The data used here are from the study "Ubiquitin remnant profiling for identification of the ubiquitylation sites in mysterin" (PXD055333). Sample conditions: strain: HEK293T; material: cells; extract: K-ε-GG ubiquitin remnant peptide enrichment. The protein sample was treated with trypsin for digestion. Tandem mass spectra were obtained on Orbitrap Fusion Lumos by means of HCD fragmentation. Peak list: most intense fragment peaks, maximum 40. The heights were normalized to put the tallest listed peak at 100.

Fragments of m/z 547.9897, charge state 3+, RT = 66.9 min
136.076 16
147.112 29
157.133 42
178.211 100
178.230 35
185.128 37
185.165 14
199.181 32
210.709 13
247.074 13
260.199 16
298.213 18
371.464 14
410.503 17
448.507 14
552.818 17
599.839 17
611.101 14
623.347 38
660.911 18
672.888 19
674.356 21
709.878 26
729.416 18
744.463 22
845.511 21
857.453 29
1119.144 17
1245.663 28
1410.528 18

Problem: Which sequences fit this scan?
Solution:
1. ALLVSANQTLK[+114.0429]ELK, 98%

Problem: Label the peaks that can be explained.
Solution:
- y1+, 147.112
- y2+, 260.199
- y5+, 744.463
- y6+, 845.511
- y10+, 1245.663
- y10++, 623.347
- y11++, 672.888
- y12++, 729.416
- b2+, 185.128
- b3+, 298.213
- a2+, 157.133

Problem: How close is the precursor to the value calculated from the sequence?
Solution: With a calculated m/z of 547.9893, the error comes to +0.7 ppm.

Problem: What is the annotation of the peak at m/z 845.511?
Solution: The ion y6+ accounts for m/z 845.511: the last 6 residues (TLKELK), charge 1+.

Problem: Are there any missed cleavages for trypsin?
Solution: It has none.

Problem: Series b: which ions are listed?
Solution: b2 and b3.